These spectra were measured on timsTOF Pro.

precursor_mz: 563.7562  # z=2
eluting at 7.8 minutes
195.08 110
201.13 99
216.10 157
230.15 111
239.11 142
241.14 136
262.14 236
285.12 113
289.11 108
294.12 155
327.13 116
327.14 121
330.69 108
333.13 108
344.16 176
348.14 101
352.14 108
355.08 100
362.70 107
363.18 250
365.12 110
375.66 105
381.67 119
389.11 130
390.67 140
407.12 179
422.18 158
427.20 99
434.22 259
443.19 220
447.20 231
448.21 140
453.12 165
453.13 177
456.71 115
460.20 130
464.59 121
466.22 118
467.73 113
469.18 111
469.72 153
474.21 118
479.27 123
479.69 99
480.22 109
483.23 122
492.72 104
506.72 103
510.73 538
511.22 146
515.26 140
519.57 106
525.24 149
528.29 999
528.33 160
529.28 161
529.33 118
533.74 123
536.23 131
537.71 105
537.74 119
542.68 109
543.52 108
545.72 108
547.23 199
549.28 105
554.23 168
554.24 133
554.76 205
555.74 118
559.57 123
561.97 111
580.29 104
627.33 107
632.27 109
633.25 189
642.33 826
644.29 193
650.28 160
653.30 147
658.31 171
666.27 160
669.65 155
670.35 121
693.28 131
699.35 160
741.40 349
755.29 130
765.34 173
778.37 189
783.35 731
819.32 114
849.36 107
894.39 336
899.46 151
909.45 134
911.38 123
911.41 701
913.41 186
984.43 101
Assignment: SQQGYEATKD [confident]
Modified residues: none
Molecular formula: C46H71N13O20
Backbone bonds with an ion: 5 of 9
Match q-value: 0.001
Stretches of unproven order: S1-Q2, G4-E6, K9-D10
Ions assigned:
783.35	y7+
911.41	y8+
894.39	y8-NH3+
434.22	y4+
363.18	y3+
262.14	y2+
447.20	y8-H2O++
344.16	b3+
765.34	y7-H2O+
216.10	b2+
693.28	b6+
327.13	b3-NH3+